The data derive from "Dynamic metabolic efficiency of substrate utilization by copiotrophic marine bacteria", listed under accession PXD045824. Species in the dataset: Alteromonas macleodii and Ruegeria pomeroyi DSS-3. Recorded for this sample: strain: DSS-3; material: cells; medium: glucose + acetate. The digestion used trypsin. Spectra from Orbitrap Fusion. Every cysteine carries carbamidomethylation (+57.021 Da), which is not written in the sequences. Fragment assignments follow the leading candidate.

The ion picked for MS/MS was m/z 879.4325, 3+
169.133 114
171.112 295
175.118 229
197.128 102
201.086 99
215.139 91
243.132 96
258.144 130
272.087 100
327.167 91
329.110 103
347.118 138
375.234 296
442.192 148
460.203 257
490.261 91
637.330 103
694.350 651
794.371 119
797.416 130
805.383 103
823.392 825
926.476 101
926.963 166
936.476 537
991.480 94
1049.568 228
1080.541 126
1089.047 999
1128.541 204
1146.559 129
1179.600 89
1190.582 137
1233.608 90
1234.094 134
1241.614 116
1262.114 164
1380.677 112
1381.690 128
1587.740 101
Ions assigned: 1089.047 y19 2+, 823.392 y7, 694.350 y6, 936.476 y8, 375.234 y3, 171.112 b2, 460.203 b5, 175.118 y1, 1049.568 y9, 1262.114 y23 2+, 442.192 b5-H2O, 347.118 int. GSSD, 258.144 b3, 1146.559 y20 2+, 1381.690 y12 isotope, 1080.541 y19-NH3 2+, 794.371 b15 2+, 169.133 int. PV-CO, 1380.677 y12, 637.330 y5, 805.383 y7-H2O, 197.128 int. PV, 1587.740 b15, 201.086 int. AE, 243.132 int. EL, 991.480 b19-H2O 2+, 490.261 y4, 327.167 b4-H2O, 215.139 int. EL-CO
Possible identities:
- LGSSDPVELRSDMAELIEGFDVTR, high
Molecular formula: C112H182N30O41S; Error: -1.6 ppm; Share of listed intensity explained: 83%; Bond coverage: 14 of 23; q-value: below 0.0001; Protein: Glutamate--tRNA ligase 1 (gltX1, Q5LWB2); Residues: 271-294; Organism: Ruegeria pomeroyi; Residues the ladder does not order: P6-D12, M13-E15, V22-T23